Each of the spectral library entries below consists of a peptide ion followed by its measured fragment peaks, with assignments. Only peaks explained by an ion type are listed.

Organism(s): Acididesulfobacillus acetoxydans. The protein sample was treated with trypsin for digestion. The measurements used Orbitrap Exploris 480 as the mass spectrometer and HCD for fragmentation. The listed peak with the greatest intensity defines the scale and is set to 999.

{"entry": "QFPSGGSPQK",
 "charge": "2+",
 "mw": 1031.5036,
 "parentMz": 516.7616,
 "peaks": [[101.072,35,"a1+"],[120.081,82,"imm. F"],[129.103,79,"y1-H2O+"],[130.087,21,"y1-NH3+"],[147.114,56,"y1+"],[157.098,36,"int(PS-CO)"],[185.093,53,"int(PS)"],[226.120,64,"int(PQ)"],[248.141,438,"a2+"],[258.124,158,"b2-H2O+"],[259.110,30,"b2-NH3+"],[276.136,102,"b2+"],[370.191,37,"y8-H2O++"],[372.226,195,"y3+"],[379.198,538,"y8++"],[386.170,36,"int(PSGGS)"],[459.258,30,"y4+"],[483.222,15,"int(PSGGSP)"],[507.759,238,"precursor-H2O++"],[573.301,171,"y6+"],[642.322,28,"y7-H2O+"],[643.289,52,"b7-H2O+"],[660.335,336,"y7+"],[739.376,87,"y8-H2O+"],[757.388,999,"y8+"]]}
Estimated probability: 0.99

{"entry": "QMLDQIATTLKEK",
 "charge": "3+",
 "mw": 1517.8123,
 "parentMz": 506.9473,
 "peaks": [[101.072,268,"a1+"],[102.056,80,"imm. E"],[104.054,150,"imm. M"],[129.103,467,"y1-H2O+"],[130.087,74,"y1-NH3+"],[147.114,153,"y1+"],[201.125,112,"int(LD-CO)"],[229.120,121,"int(LD)"],[232.113,161,"a2+"],[242.096,81,"b2-H2O+"],[242.189,106,"int(LK)"],[244.094,419,"int(DQ)"],[260.108,88,"b2+"],[276.156,110,"y2+"],[356.170,114,"b3-NH3+"],[357.177,362,"int(LDQ)"],[360.221,116,"y6++"],[373.193,83,"b3+"],[395.739,154,"y7++"],[404.254,248,"y3+"],[470.206,225,"b4-H2O+"],[471.199,165,"b4-NH3+"],[488.223,127,"b4+"],[516.316,89,"y9++"],[517.337,248,"y4+"],[573.823,312,"y10++"],[598.268,717,"b5-H2O+"],[616.282,305,"b5+"],[618.385,422,"y5+"],[630.364,111,"y11++"],[711.351,226,"b6-H2O+"],[719.435,956,"y6+"],[772.468,211,"y7-H2O+"],[790.471,999,"y7+"],[885.539,75,"y8-H2O+"],[903.554,277,"y8+"],[1146.645,69,"y10+"]]}
Estimated probability: 0.99

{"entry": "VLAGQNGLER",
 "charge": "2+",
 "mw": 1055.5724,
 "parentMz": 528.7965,
 "peaks": [[101.071,22,"imm. Q"],[129.066,15,"int(AG)"],[157.134,36,"int(LA-CO)"],[158.093,35,"y1-NH3+"],[175.120,160,"y1+"],[185.130,22,"int(LA)"],[185.166,457,"a2+"],[213.161,268,"b2+"],[257.124,15,"int(AGQ)"],[284.196,26,"b3+"],[286.154,16,"y2-H2O+"],[304.164,23,"y2+"],[349.682,15,"y6-H2O++"],[387.197,12,"y7++"],[422.719,21,"y8++"],[470.255,12,"y9-H2O++"],[474.267,64,"y4+"],[479.257,37,"y9++"],[588.312,134,"y5+"],[699.345,15,"y6-NH3+"],[716.374,52,"y6+"],[756.362,15,"y7-NH3+"],[773.394,354,"y7+"],[827.401,46,"y8-NH3+"],[844.432,999,"y8+"],[957.516,84,"y9+"]]}
Estimated probability: 0.99